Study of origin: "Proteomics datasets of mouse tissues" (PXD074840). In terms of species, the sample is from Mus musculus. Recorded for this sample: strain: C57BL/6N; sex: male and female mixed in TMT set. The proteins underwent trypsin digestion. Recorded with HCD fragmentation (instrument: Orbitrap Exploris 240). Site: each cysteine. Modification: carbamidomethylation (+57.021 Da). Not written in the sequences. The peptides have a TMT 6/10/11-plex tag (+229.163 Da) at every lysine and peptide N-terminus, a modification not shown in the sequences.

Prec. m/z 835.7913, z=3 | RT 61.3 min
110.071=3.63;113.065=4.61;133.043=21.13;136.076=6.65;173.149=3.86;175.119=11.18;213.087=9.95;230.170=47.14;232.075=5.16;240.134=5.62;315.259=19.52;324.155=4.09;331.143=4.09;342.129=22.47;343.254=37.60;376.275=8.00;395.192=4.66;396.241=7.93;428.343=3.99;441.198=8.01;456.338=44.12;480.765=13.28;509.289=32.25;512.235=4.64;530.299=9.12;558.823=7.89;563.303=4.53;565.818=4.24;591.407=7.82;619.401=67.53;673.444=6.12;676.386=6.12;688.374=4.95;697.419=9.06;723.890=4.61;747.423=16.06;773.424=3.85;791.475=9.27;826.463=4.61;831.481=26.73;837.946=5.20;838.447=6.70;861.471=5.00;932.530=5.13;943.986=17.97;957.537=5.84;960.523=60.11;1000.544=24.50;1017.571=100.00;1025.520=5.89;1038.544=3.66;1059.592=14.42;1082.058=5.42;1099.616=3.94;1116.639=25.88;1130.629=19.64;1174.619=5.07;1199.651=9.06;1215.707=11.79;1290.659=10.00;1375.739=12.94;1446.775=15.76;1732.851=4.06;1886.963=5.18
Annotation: 175.119 (y(1)+ +R) | 791.475 (y(4)+ +VCK) | 396.241 (y(4)++) | 1017.571 (y(6)+ +PE) | 509.289 (y(6)++) | 1116.639 (y(7)+ +V) | 558.823 (y(7)++) | 1215.707 (y(8)+ +V) | 1375.739 (y(9)+ +C) | 688.374 (y(9)++) | 1446.775 (y(10)+ +A) | 723.890 (y(10)++) | 773.424 (y(11)++ +V) | 837.946 (y(12)++ +E) | 1886.963 (y(14)+ +PD) | 943.986 (y(14)++) | 1025.520 (y(15)++ +Y) | 1082.058 (y(16)++ +L) | 343.254 (b(1)+ +I) | 456.338 (b(2)+ +L) | 619.401 (b(3)+ +Y) | 831.481 (b(5)+ +PD) | 960.523 (b(6)+ +E) | 1059.592 (b(7)+ +V) | 1130.629 (b(8)+ +A) | 1290.659 (b(9)+ +C) | 1000.544 (y(6)-NH3+) | 1099.616 (y(7)-NH3+) | 315.259 (a(1)+) | 428.343 (a(2)+) | 591.407 (a(3)+) | 932.530 (a(6)+) | 213.087 (int(PD)) | 232.075 (int(AC)) | 331.143 (int(VAC)) | 342.129 (int(PDE)) | 441.198 (int(PDEV)) | 512.235 (int(PDEVA)) | 133.043 (C(cam) immonium) | 136.076 (Y immonium) | 230.170 (whole tag) | 838.447 (y(12)++ isotope)
Sequence: ILYPDEVACVVPEVCKR, 0.99
Modified residues: only the fixed ones
Calculated mass: 2504.3537 Da
Explained intensity: 85%
Backbone bonds with an ion: 12 of 16
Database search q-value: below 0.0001
Organism: Mus musculus
Observed mass: 2504.352 Da
Order not shown by the fragments: P4-D5, P12-E13, V14-K16